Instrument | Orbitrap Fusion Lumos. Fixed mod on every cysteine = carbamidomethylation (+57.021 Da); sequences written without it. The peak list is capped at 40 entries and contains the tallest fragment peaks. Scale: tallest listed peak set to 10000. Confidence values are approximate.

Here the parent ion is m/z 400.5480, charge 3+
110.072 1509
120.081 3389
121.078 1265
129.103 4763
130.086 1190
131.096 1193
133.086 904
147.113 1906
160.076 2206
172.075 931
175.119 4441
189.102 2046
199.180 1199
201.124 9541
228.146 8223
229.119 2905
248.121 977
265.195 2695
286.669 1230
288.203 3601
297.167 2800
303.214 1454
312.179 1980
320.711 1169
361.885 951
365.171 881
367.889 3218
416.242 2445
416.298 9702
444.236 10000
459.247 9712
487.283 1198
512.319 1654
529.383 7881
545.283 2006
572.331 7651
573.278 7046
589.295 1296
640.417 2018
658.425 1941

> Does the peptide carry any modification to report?
Yes, this peptide has phosphorylation on S3.

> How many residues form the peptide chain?
Length: 9 residues.

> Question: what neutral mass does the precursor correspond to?
With 1.00728 as the proton mass, (m/z − 1.00728) × 3 = 1198.622 Da.

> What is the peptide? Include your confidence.
#1 RAS(ph)FELLRK | 0.99

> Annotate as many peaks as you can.
120.081 -> immonium F; 129.103 -> y1-18; 130.086 -> y1-17; 147.113 -> y1; 228.146 -> b2; 265.195 -> y4^2+; 297.167 -> b3-98; 303.214 -> y2; 320.711 -> y5-18^2+; 367.889 -> parent-98^3+; 416.298 -> y3; 444.236 -> b4-98; 512.319 -> internal-ELLR; 529.383 -> y4; 573.278 -> b5-98; 640.417 -> y5-18; 658.425 -> y5

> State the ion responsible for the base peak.
m/z: 444.236 | Ion: b4-98 | Description: the first 4 residues (RASF), charge 1+ after loss of phosphoric acid

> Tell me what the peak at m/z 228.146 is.
m/z 228.146 is labelled b2, which refers to the first 2 residues (RA), charge 1+.

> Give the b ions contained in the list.
b2.